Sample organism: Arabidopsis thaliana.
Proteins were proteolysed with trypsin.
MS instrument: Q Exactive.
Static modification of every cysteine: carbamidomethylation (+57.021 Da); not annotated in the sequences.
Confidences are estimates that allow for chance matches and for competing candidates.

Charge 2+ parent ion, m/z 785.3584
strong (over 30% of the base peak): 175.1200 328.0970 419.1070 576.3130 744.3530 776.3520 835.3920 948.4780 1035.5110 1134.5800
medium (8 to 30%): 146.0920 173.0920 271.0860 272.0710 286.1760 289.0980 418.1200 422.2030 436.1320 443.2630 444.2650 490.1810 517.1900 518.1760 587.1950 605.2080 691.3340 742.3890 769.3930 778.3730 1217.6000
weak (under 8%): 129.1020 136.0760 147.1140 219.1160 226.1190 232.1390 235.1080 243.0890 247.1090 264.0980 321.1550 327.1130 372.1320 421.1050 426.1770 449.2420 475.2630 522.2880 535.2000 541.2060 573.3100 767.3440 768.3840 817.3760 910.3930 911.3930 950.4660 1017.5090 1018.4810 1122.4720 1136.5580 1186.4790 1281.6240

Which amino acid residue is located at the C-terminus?
That is arginine (R).

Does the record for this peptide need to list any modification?
Yes, as follows: oxidation on M3.

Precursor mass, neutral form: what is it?
1568.702 Da, which is the difference m/z − 1.00728 multiplied by 2.

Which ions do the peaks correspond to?
175.1200 [y1]; 271.0860 [b2-H2O]; 272.0710 [b2-NH3]; 289.0980 [b2]; 372.1320 [b3-CH4SO]; 418.1200 [b3-H2O]; 419.1070 [b3-NH3]; 436.1320 [b3]; 475.2630 [y5]; 517.1900 [b4-H2O]; 518.1760 [b4-NH3]; 535.2000 [b4]; 576.3130 [y6]; 605.2080 [b5-NH3]; 691.3340 [y7]; 776.3520 [precursor-H2O++]; 778.3730 [y8]; 817.3760 [y9-H2O]; 835.3920 [y9]; 948.4780 [y10]; 1017.5090 [y11-H2O]; 1018.4810 [y11-NH3]; 1035.5110 [y11]; 1134.5800 [y12]; 1281.6240 [y13]

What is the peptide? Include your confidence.
QCM[Oxidation]VSLGSDTGGSVR
Probability correct: 99%
Alternatives: none in contention

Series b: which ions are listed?
b2, b3 and b4.

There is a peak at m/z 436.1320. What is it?
The peak at m/z 436.1320 is the ion b3, which here means the first 3 residues (QCM), charge 1+.

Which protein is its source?
Glutamyl-tRNA(Gln) amidotransferase subunit A, chloroplastic/mitochondrial (GATA, Q9LI77), residues 203 to 217.